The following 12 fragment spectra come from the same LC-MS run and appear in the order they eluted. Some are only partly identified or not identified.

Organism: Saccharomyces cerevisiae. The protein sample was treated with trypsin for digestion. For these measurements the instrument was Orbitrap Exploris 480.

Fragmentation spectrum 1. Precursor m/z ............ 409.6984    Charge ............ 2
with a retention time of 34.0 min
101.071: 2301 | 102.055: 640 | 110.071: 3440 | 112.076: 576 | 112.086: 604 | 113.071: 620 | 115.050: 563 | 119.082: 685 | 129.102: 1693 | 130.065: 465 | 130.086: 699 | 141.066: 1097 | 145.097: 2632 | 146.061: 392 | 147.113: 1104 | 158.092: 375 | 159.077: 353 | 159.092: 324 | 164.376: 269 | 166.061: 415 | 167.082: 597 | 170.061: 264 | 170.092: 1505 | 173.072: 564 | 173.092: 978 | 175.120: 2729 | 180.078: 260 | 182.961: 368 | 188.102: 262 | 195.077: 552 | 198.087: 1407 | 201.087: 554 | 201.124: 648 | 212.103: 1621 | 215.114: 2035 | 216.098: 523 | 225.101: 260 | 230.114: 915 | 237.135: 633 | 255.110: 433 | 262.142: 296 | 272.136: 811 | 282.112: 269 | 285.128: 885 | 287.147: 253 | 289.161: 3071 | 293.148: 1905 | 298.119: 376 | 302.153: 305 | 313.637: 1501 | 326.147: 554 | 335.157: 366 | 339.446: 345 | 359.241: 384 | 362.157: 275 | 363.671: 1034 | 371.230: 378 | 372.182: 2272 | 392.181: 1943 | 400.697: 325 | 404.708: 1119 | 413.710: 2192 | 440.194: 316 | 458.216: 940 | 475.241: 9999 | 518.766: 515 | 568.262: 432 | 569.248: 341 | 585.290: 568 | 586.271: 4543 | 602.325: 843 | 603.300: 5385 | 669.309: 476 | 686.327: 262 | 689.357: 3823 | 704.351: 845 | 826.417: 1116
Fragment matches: 175.120 -> y1 +R; 289.161 -> y2 +N; 475.241 -> y3 +W; 603.300 -> y4 +Q; 302.153 -> y4 2+; 704.351 -> y5 +T; 115.050 -> b2 +GG; 216.098 -> b3 +T; 158.092 -> y1-NH3; 272.136 -> y2-NH3; 458.216 -> y3-NH3; 585.290 -> y4-H2O; 586.271 -> y4-NH3; 372.182 -> y6-H2O 2+; 198.087 -> b3-H2O; 326.147 -> b4-H2O; 188.102 -> a3; 400.697 -> precursor-H2O 2+; 141.066 -> int(GT-H2O); 159.077 -> int(GT); 212.103 -> int(TQ-H2O); 230.114 -> int(TQ); 101.071 -> Imm-Q; 112.086 -> Imm-R-NH3; 159.092 -> Imm-W
Best hit: GGTQWNR
Reliability: 98%

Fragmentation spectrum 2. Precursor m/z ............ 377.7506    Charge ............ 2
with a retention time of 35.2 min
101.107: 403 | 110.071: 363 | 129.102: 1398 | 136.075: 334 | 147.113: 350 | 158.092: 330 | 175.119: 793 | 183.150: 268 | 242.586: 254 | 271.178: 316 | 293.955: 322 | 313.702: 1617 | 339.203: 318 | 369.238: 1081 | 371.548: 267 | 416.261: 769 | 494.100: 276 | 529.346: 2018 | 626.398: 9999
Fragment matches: 175.119 -> y1 +R; 626.398 -> y6; 313.702 -> y6 2+; 158.092 -> y1-NH3; 101.107 -> a1; 369.238 -> precursor-NH3 2+; 339.203 -> int(LPGA)
Best hit: KLLPGAR
Reliability: 55%

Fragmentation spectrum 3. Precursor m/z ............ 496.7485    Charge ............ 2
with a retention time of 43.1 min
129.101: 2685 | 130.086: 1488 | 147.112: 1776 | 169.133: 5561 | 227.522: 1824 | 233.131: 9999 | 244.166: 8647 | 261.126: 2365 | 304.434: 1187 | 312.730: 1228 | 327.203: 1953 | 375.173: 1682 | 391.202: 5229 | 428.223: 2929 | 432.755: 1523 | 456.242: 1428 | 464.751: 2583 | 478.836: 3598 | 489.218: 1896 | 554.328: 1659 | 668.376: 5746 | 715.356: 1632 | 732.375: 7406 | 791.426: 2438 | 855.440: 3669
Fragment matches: 147.112 -> y1 +K; 244.166 -> y2 +P; 391.202 -> y3 +M[+15.9949]; 732.375 -> y6 +NNI; 261.126 -> b2 +M[+15.9949]L; 375.173 -> b3 +N; 489.218 -> b4 +N; 129.101 -> y1-H2O; 130.086 -> y1-NH3; 327.203 -> y3-CH4SO; 554.328 -> y5-CH4SO; 668.376 -> y6-CH4SO; 715.356 -> y6-NH3; 233.131 -> a2; 464.751 -> precursor-CH4SO 2+
Best hit: M[+15.9949]LNNIM[+15.9949]PK
Reliability: 99%

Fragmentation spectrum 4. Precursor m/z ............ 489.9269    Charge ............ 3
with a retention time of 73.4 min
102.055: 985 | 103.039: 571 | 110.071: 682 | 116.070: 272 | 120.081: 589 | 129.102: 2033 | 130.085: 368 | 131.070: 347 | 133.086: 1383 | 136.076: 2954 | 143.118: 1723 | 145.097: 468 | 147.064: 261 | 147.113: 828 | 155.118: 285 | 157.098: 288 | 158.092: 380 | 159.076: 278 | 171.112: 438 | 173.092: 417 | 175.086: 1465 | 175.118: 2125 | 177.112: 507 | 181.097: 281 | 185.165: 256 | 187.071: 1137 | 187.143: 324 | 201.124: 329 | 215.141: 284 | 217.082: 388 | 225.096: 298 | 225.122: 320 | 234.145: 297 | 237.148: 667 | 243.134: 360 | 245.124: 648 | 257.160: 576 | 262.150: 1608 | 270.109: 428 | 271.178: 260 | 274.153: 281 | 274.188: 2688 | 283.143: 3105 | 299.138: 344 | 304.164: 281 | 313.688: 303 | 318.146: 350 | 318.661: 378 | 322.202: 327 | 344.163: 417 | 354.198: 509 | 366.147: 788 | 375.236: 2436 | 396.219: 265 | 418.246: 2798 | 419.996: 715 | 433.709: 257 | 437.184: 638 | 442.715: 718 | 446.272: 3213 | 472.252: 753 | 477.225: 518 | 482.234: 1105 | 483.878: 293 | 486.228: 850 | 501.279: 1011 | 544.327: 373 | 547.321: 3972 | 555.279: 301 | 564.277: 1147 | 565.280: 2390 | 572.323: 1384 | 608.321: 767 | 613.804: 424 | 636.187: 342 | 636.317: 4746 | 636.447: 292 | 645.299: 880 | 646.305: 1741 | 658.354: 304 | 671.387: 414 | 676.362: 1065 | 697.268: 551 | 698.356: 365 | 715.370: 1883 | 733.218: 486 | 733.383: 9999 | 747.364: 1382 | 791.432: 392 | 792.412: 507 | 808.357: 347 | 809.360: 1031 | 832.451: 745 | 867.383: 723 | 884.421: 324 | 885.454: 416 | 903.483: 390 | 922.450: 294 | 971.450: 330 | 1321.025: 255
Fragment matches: 175.118 -> y1 +R; 262.150 -> y2 +S; 375.236 -> y3 +L; 446.272 -> y4 +A; 547.321 -> y5 +T; 676.362 -> y6 +E; 733.383 -> y7 +G; 832.451 -> y8 +V; 903.483 -> y9 +A; 271.178 -> b3 +KAA; 418.246 -> b4 +F; 565.280 -> b5 +M[+15.9949]; 283.143 -> b5 2+; 636.317 -> b6 +A; 318.661 -> b6 2+; 792.412 -> b8 +VG; 158.092 -> y1-NH3; 245.124 -> y2-NH3; 658.354 -> y6-H2O; 715.370 -> y7-H2O; 501.279 -> b5-CH4SO; 572.323 -> b6-CH4SO; 671.387 -> b7-CH4SO; 608.321 -> a6; 129.102 -> int(VG-CO); 143.118 -> int(AV-CO); 145.097 -> int(TA-CO); 157.098 -> int(VG); 159.076 -> int(GE-CO); 171.112 -> int(AV); 173.092 -> int(TA); 187.071 -> int(GE); 201.124 -> int(LS); 318.146 -> int(M[+15.9949]AV); 366.147 -> int(AFM[+15.9949]); 437.184 -> int(AAFM[+15.9949]); 102.055 -> Imm-E; 120.081 -> Imm-F
Best hit: KAAFM[+15.9949]AVGETALSR
Reliability: 99%

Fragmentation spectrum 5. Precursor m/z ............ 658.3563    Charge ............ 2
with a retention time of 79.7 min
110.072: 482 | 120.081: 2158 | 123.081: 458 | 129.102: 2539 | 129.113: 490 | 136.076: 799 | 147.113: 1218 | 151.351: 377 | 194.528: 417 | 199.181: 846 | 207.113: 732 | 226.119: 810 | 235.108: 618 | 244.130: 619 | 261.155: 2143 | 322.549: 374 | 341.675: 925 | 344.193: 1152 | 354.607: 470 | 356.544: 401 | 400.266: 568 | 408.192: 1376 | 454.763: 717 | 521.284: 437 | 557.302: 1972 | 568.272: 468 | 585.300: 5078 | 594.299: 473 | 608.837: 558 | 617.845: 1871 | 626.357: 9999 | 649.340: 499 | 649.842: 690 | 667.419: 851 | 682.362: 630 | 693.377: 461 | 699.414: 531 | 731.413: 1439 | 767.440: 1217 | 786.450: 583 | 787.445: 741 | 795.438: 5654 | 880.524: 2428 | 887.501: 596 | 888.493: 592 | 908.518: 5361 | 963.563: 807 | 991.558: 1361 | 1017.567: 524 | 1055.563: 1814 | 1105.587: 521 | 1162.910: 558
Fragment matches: 147.113 -> y1 +K; 261.155 -> y2 +N; 408.192 -> y3 +M[+15.9949]; 521.284 -> y4 +L; 731.413 -> y6 +PL; 585.300 -> b5; 682.362 -> b6 +P; 341.675 -> b6 2+; 795.438 -> b7 +L; 908.518 -> b8 +L; 454.763 -> b8 2+; 1055.563 -> b9 +M[+15.9949]; 129.102 -> y1-H2O; 244.130 -> y2-NH3; 344.193 -> y3-CH4SO; 667.419 -> y6-CH4SO; 568.272 -> b5-NH3; 991.558 -> b9-CH4SO; 129.113 -> a1; 557.302 -> a5; 767.440 -> a7; 880.524 -> a8; 626.357 -> precursor-CH4SO 2+; 649.842 -> precursor-NH3 2+
Best hit: REEGIPLLM[+15.9949]NK
Reliability: 99%

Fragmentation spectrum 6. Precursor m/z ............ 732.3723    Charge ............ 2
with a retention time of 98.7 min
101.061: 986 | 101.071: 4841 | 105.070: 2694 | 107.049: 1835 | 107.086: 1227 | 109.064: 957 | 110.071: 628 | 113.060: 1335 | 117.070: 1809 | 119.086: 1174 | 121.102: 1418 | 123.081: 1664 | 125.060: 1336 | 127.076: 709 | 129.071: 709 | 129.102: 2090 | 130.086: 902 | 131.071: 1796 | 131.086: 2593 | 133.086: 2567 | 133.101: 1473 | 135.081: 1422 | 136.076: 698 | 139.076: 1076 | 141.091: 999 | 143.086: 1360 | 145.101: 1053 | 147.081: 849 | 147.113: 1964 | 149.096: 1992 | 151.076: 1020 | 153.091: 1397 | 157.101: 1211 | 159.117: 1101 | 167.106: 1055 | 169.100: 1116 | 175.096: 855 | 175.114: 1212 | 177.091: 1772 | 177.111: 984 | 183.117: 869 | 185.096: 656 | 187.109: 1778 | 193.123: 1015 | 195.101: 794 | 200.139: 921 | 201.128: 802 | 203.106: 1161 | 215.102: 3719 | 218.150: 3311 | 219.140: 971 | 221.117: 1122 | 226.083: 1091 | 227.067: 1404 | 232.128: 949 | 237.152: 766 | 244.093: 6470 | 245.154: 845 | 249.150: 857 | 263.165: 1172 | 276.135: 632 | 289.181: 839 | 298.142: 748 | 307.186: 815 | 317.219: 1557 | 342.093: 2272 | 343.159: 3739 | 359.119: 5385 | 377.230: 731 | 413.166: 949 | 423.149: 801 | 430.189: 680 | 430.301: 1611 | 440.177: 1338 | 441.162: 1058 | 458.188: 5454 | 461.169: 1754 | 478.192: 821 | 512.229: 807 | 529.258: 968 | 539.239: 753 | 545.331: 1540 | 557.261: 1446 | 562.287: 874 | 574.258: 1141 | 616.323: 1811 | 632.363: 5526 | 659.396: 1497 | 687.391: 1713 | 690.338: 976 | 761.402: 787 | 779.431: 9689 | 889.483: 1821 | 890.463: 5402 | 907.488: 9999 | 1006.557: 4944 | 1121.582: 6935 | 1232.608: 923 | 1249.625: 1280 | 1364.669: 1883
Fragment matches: 147.113 -> y1 +K; 218.150 -> y2 +A; 317.219 -> y3 +V; 430.301 -> y4 +L; 545.331 -> y5 +D; 632.363 -> y6 +S; 779.431 -> y7 +F; 907.488 -> y8 +Q; 1006.557 -> y9 +V; 1121.582 -> y10 +D; 1249.625 -> y11 +Q; 1364.669 -> y12 +D; 215.102 -> b2 +VD; 343.159 -> b3 +Q; 458.188 -> b4 +D; 557.261 -> b5 +V; 129.102 -> y1-H2O; 130.086 -> y1-NH3; 200.139 -> y2-H2O; 889.483 -> y8-H2O; 890.463 -> y8-NH3; 1232.608 -> y11-NH3; 616.323 -> y11-H2O 2+; 440.177 -> b4-H2O; 441.162 -> b4-NH3; 539.239 -> b5-H2O; 187.109 -> a2; 529.258 -> a5; 244.093 -> int(DQ); 276.135 -> int(QF); 359.119 -> int(DQD); 478.192 -> int(QFSD); 101.071 -> Imm-Q
Best hit: VDQDVQFSDLVAK
Reliability: 99%

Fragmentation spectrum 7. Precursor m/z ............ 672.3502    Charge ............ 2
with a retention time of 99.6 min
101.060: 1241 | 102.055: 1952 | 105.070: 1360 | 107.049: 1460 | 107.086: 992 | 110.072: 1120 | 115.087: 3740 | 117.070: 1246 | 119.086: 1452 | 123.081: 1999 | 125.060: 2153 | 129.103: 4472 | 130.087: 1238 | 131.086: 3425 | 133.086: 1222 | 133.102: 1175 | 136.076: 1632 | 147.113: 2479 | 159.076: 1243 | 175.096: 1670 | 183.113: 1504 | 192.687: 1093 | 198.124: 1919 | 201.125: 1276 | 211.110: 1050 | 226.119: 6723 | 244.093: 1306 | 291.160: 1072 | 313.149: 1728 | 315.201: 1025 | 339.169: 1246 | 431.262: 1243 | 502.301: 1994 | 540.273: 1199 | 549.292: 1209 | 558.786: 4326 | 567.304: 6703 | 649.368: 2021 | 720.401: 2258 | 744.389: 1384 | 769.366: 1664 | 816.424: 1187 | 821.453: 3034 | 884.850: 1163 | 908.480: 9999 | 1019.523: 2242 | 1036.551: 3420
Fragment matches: 147.113 -> y1 +K; 431.262 -> y4 +NGL; 502.301 -> y5 +A; 649.368 -> y6 +F; 720.401 -> y7 +A; 821.453 -> y8 +T; 908.480 -> y9 +S; 1036.551 -> y10 +Q; 567.304 -> y11 2+ +P; 211.110 -> b2 +[-17.0265]-QV; 129.103 -> y1-H2O; 130.087 -> y1-NH3; 1019.523 -> y10-NH3; 558.786 -> y11-NH3 2+; 183.113 -> a2; 198.124 -> int(PQ-CO); 226.119 -> int(PQ); 313.149 -> int(PQS)
Best hit: [-17.0265]-QVPQSTAFANGLK
Reliability: 99%

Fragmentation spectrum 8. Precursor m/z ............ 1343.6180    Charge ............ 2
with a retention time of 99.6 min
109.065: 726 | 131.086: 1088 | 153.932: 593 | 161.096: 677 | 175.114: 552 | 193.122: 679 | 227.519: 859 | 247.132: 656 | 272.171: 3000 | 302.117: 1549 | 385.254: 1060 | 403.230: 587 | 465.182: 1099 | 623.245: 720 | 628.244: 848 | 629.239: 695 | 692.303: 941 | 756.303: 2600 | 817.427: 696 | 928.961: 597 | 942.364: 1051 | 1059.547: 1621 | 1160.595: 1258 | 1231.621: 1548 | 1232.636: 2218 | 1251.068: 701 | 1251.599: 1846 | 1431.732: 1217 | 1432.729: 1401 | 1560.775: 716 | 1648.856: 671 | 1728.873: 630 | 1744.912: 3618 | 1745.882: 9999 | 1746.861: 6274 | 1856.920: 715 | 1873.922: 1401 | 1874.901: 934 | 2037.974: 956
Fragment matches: 272.171 -> y2 +PR; 385.254 -> y3 +I; 1059.547 -> y10; 1160.595 -> y11 +T; 1231.621 -> y12 +A; 1431.732 -> y14 +SI; 1560.775 -> y15 +E; 942.364 -> b8; 1432.729 -> y14 iso1
Best hit: DAPGM[+15.9949]YYQPSESIATGSVNSETIPR
Reliability: 90%

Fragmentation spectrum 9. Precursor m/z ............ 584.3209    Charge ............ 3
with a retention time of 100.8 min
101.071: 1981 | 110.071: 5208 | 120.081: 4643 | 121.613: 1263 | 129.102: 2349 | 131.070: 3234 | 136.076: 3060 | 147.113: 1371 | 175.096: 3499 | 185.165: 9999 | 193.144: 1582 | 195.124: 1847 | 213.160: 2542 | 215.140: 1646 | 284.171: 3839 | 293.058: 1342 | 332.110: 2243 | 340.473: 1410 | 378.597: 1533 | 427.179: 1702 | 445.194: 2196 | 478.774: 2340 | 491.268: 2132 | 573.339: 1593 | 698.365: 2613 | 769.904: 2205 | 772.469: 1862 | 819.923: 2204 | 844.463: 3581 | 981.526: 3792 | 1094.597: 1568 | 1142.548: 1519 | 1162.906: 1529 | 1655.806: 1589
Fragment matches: 147.113 -> y1 +K; 284.171 -> y2 +H; 844.463 -> y7; 981.526 -> y8 +H; 491.268 -> y8 2+; 1094.597 -> y9 +I; 769.904 -> y13 2+; 213.160 -> b2 +IV; 129.102 -> y1-H2O; 185.165 -> a2; 215.140 -> int(TL); 332.110 -> int(DDT); 445.194 -> int(DDTL); 110.071 -> Imm-H; 136.076 -> Imm-Y
Best hit: IVDDTLIHGYNLIHK
Reliability: 90%

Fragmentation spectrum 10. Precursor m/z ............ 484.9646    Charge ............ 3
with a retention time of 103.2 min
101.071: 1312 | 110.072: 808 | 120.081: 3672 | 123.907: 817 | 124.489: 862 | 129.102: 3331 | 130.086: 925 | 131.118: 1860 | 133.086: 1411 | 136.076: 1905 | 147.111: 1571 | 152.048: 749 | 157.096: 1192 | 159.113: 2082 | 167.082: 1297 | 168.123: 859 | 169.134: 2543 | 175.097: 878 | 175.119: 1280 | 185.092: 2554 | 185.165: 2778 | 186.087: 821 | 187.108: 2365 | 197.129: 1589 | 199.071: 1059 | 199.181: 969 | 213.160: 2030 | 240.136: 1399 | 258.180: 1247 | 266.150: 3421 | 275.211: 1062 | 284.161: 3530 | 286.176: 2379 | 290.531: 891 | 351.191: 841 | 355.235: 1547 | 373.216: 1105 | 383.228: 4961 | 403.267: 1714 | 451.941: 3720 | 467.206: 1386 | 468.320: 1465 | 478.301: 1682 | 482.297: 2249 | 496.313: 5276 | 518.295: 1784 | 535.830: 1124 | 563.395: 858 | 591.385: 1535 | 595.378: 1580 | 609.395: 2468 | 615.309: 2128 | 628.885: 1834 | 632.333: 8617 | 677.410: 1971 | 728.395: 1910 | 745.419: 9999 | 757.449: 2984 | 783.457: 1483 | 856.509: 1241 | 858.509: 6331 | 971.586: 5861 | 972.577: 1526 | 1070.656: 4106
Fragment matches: 147.111 -> y1 +K; 275.211 -> y2 +K; 403.267 -> y3 +Q; 518.295 -> y4 +D; 632.333 -> y5 +N; 745.419 -> y6 +L; 373.216 -> y6 2+; 858.509 -> y7 +L; 971.586 -> y8 +L; 1070.656 -> y9 +V; 535.830 -> y9 2+; 628.885 -> y11 2+ +SV; 677.410 -> y12 2+ +P; 451.941 -> y12 3+; 197.129 -> b2 +VP; 284.161 -> b3 +S; 383.228 -> b4 +V; 482.297 -> b5 +V; 595.378 -> b6 +L; 129.102 -> y1-H2O; 130.086 -> y1-NH3; 258.180 -> y2-NH3; 615.309 -> y5-NH3; 728.395 -> y6-NH3; 266.150 -> b3-H2O; 169.134 -> a2; 355.235 -> a4; 157.096 -> int(PS-CO); 159.113 -> int(SV-CO); 167.082 -> int(PS-H2O); 185.092 -> int(PS); 185.165 -> int(VL-CO); 187.108 -> int(SV); 213.160 -> int(VL); 286.176 -> int(SVV); 496.313 -> int(PSVVL); 609.395 -> int(PSVVLL); 101.071 -> Imm-Q
Best hit: VPSVVLLLNDQKK
Reliability: 99%

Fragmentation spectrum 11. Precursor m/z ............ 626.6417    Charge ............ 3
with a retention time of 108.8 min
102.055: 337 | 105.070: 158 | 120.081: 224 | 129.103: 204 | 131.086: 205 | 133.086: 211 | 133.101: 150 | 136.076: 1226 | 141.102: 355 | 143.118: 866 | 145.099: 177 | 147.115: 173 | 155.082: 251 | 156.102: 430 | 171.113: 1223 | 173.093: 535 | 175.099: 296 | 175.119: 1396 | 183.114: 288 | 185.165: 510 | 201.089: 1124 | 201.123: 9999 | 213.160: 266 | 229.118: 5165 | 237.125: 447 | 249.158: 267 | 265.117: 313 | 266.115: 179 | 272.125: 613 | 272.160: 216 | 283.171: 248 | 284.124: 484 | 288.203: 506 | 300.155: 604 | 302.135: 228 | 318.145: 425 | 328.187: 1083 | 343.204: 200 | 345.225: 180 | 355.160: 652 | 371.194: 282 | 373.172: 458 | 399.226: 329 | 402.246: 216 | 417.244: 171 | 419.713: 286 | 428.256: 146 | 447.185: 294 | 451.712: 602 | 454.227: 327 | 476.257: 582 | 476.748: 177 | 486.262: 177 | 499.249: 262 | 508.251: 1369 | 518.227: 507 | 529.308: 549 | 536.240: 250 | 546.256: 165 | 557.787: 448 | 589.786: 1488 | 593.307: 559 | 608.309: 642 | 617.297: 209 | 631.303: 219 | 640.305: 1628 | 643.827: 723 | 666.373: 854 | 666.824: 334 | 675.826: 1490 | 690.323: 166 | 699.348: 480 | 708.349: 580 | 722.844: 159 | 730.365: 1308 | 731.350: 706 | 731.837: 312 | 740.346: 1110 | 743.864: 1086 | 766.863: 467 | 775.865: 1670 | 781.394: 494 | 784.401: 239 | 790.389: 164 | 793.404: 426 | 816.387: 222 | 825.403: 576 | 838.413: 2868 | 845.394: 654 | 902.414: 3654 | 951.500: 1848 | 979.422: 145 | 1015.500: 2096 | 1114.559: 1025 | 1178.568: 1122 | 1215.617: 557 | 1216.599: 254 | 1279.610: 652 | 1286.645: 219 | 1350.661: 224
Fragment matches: 175.119 -> y1 +R; 345.225 -> y3 +AV; 593.307 -> y5 +TM[+15.9949]; 730.365 -> y6 +H; 845.394 -> y7 +D; 902.414 -> y8 +G; 451.712 -> y8 2+; 1015.500 -> y9 +L; 508.251 -> y9 2+; 1178.568 -> y10 +Y; 589.786 -> y10 2+; 1279.610 -> y11 +T; 640.305 -> y11 2+; 675.826 -> y12 2+ +A; 740.346 -> y13 2+ +E; 775.865 -> y14 2+ +A; 825.403 -> y15 2+ +V; 229.118 -> b2 +DI; 328.187 -> b3 +V; 399.226 -> b4 +A; 529.308 -> y5-CH4SO; 666.373 -> y6-CH4SO; 781.394 -> y7-CH4SO; 838.413 -> y8-CH4SO; 419.713 -> y8-CH4SO 2+; 951.500 -> y9-CH4SO; 476.257 -> y9-CH4SO 2+; 499.249 -> y9-H2O 2+; 1114.559 -> y10-CH4SO; 557.787 -> y10-CH4SO 2+; 1215.617 -> y11-CH4SO; 608.309 -> y11-CH4SO 2+; 631.303 -> y11-H2O 2+; 1286.645 -> y12-CH4SO; 643.827 -> y12-CH4SO 2+; 666.824 -> y12-H2O 2+; 708.349 -> y13-CH4SO 2+; 731.350 -> y13-H2O 2+; 731.837 -> y13-NH3 2+; 743.864 -> y14-CH4SO 2+; 766.863 -> y14-H2O 2+; 793.404 -> y15-CH4SO 2+; 201.123 -> a2; 143.118 -> int(VA-CO); 145.099 -> int(AT-CO); 155.082 -> int(AT-H2O); 171.113 -> int(VA); 173.093 -> int(AT); 185.165 -> int(IV-CO); 201.089 -> int(AE); 213.160 -> int(IV); 237.125 -> int(TY-CO); 265.117 -> int(TY); 272.125 -> int(AEA); 284.124 -> int(EAT-H2O); 300.155 -> int(VAE); 302.135 -> int(EAT); 318.145 -> int(M[+15.9949]AV); 371.194 -> int(VAEA); 373.172 -> int(AEAT); 102.055 -> Imm-E; 136.076 -> Imm-Y
Best hit: DIVAEATYLGDHTM[+15.9949]AVR
Reliability: 99%

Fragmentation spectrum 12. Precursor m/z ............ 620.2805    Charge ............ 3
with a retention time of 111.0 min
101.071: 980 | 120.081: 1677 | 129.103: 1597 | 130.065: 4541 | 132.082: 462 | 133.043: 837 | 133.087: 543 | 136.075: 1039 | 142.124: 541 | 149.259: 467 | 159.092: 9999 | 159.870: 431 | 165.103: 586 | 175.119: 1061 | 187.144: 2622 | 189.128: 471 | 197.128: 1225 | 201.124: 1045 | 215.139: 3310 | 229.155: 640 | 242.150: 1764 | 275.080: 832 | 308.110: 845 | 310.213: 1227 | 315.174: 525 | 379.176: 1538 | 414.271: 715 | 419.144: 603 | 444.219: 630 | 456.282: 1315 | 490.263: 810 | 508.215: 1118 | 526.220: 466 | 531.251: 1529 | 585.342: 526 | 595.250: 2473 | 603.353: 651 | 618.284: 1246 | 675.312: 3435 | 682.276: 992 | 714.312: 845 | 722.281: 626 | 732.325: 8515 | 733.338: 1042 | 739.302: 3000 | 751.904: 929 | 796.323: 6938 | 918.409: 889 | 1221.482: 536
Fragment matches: 175.119 -> y1 +R; 379.176 -> y3 +GM[+15.9949]; 508.215 -> y4 +E; 595.250 -> y5 +S; 682.276 -> y6 +S; 739.302 -> y7 +G; 796.323 -> y8 +G; 215.139 -> b2 +IT; 456.282 -> b4 +LQ; 603.353 -> b5 +F; 444.219 -> y4-CH4SO; 531.251 -> y5-CH4SO; 618.284 -> y6-CH4SO; 722.281 -> y7-NH3; 732.325 -> y8-CH4SO; 918.409 -> y9-CH4SO; 197.128 -> b2-H2O; 310.213 -> b3-H2O; 585.342 -> b5-H2O; 187.144 -> a2; 242.150 -> int(LQ); 275.080 -> int(C[+57.0215]N); 490.263 -> int(TLQF); 101.071 -> Imm-Q; 120.081 -> Imm-F; 133.043 -> Imm-C(cam); 159.092 -> Imm-W
Best hit: ITLQFC[+57.0215]NWGGSSEGM[+15.9949]R
Reliability: 99%